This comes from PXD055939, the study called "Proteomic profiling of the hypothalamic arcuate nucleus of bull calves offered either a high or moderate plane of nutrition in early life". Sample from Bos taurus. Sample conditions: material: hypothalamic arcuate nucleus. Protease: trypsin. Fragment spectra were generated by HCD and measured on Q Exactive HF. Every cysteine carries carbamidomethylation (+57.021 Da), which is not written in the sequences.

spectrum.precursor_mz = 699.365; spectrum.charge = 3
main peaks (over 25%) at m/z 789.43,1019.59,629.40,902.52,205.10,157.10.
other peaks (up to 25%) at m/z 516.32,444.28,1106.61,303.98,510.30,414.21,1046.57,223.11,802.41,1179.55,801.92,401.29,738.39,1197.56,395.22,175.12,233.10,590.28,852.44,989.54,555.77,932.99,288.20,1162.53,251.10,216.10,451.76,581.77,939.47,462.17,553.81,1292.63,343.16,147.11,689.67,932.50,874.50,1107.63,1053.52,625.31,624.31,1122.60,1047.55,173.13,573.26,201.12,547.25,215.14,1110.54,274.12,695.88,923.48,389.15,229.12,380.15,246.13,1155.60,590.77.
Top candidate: TMNDLSSQLSPLDLHPSLK - 90%
Chemical formula: C90H150N24O31S; Bond coverage: 6 of 18; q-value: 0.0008; Protein's organism: Bos taurus; Precursor neutral mass: 2095.073 Da
Fragment ions: y1 (147.11), y4 (444.28), y9 (1019.59), y9++ (510.30), y10 (1106.61), y10++ (553.81), y17++ (932.50), b2 (233.10), b4 (462.17), y17-H2O++ (923.48), a2 (205.10), internal NDL (343.16)